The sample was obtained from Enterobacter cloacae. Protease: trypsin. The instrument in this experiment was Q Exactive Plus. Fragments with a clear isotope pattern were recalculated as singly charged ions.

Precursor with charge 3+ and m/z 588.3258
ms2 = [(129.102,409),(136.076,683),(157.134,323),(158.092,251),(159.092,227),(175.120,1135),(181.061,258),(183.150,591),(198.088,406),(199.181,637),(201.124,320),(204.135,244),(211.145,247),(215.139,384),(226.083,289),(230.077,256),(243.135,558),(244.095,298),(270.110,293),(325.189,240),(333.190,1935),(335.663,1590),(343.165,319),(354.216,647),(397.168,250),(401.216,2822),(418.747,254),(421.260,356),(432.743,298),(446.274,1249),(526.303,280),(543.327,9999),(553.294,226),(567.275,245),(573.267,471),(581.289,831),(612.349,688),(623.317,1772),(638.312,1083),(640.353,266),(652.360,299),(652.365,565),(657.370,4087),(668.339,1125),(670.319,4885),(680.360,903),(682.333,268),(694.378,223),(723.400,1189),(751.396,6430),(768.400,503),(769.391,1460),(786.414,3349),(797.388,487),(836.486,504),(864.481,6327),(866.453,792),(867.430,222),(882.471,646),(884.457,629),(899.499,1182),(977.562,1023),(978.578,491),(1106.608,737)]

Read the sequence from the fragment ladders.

From precursor m/z 588.3258 and charge 3+, the neutral mass comes to 1761.956 Da.

y-ion ladder, read starting at the C-terminus, from H2O plus a proton (19.018):
y1 175.120: +156.102 = R
y3 333.190: +158.070 = maybe A + S, or G + T; order not shown
y4 446.274: +113.084 = L/I
y5 543.327: +97.053 = P
y6 657.370: +114.043 = N
y7 786.414: +129.044 = E
y8 899.499: +113.085 = L/I
How far from the last y ion to MH+? 863.46 = an unresolved gap

The b ions, taken from the N-terminus, build up from a proton (1.007):
b ion 421.260: +420.253 = an unresolved gap
b ion 581.289: +160.029 = C(+57.02)
b ion 680.360: +99.071 = V
b ion 751.396: +71.036 = A
b ion 864.481: +113.085 = L/I
b ion 977.562: +113.081 = L/I
b ion 1106.608: +129.046 = E

What the steps support is [gap 420.253]C(cam)VALLENPL[gap 158.070]R; they leave the rest open. L stands for leucine or isoleucine, which have the same mass.

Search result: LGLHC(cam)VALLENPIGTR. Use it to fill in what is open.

The gap of 420.253 is LGLH, calculated 420.249.
The gap of 158.070 is GT, calculated 158.069.
Peptide mass: 1761.956 Da (calculated).

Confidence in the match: confident
Fragment matches: {"y5": 543.327, "b7": 751.396, "b8": 864.481, "y6": 657.370, "y7": 786.414, "y3": 333.190, "y7-NH3": 769.391, "y4": 446.274, "a7": 723.400, "y8": 899.499, "y1": 175.120, "b9": 977.562, "b6": 680.360, "b5": 581.289, "b10": 1106.608, "y8-NH3": 882.471, "internal-PI-CO": 183.150, "a6": 652.365, "internal-LE": 243.135, "a8": 836.486, "y7-H2O": 768.400, "b9+i": 978.578, "internal-LE-CO": 215.139, "b4": 421.260, "b8²⁺": 432.743, "internal-EN": 244.095, "internal-EN-H2O": 226.083, "y5-NH3": 526.303, "y1-NH3": 158.092, "internal-HC(cam)V": 397.168, "internal-PI": 211.145, "internal-NPI": 325.189, "a5": 553.294}